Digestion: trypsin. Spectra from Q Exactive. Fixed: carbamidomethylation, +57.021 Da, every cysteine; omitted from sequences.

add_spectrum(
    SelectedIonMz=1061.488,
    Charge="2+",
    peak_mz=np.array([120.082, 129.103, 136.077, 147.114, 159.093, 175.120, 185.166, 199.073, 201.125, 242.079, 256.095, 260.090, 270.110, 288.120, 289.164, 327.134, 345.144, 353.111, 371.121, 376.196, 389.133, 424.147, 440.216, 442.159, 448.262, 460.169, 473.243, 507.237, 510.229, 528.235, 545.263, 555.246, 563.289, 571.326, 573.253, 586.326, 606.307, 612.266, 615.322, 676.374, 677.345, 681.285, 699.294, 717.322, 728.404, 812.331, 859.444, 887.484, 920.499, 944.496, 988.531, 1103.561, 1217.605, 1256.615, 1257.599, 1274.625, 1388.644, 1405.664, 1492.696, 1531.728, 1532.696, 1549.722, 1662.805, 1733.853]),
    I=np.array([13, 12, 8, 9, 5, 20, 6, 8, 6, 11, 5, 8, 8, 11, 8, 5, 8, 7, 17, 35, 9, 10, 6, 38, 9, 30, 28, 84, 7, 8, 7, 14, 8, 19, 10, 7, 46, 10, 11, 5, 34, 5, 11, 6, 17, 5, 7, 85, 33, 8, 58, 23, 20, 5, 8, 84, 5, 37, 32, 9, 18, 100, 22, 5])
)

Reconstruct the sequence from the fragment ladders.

Precursor (2+) at m/z 1061.488: neutral mass 2120.961 Da.

Reading from the C-terminal end, the y series starts at water plus a proton (19.018):
y1 175.120: +156.102 = R
y2 289.164: +114.044 = N
y3 376.196: +87.032 = S
y4 507.237: +131.041 = M
y5 606.307: +99.070 = V
y6 677.345: +71.038 = A
y8 887.484: +210.139 = a gap that could be L/I + P
y9 988.531: +101.047 = T
y10 1103.561: +115.030 = D
y11 1217.605: +114.044 = N
y12 1274.625: +57.020 = G
y13 1405.664: +131.039 = M
y14 1492.696: +87.032 = S
y15 1549.722: +57.026 = G
y16 1662.805: +113.083 = L/I
y17 1733.853: +71.048 = A
Going from the last y ion to the whole peptide (MH+): 388.12 = a gap, left open

Series: b; read from: N-terminus; start: a proton (1.007):
b 260.090: +259.083 = a gap that could be C(+57.02) + V, or M + Q
b 389.133: +129.043 = E
b 460.169: +71.036 = A
b 573.253: +113.084 = L/I

Putting the steps together: [259.083]EALGSMGNDT[210.139]AVMSNR. This is not a full sequence. Any L could be I.

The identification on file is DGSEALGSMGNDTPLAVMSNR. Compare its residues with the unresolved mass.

DGS accounts for the 259.083 gap (calc. 259.080).
PL accounts for the 210.139 gap (calc. 210.137).
Peptide mass: 2120.947 Da (calculated).

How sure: 99%
Peak annotations: 175.120 is y_1 | 242.079 is b_3-H2O | 260.090 is b_3 | 270.110 is internal-SEA-H2O | 288.120 is internal-SEA | 289.164 is y_2 | 345.144 is internal-GSEA | 371.121 is b_4-H2O | 376.196 is y_3 | 389.133 is b_4 | 442.159 is b_5-H2O | 460.169 is b_5 | 507.237 is y_4 | 545.263 is a_6 | 555.246 is b_6-H2O | 573.253 is b_6 | 606.307 is y_5 | 612.266 is b_7-H2O | 677.345 is y_6 | 699.294 is b_8-H2O | 887.484 is y_8 | 988.531 is y_9 | 1103.561 is y_10 | 1217.605 is y_11 | 1256.615 is y_12-H2O | 1257.599 is y_12-NH3 | 1274.625 is y_12 | 1388.644 is y_13-NH3 | 1405.664 is y_13 | 1492.696 is y_14 | 1532.696 is y_15-NH3 | 1549.722 is y_15 | 1662.805 is y_16 | 1733.853 is y_17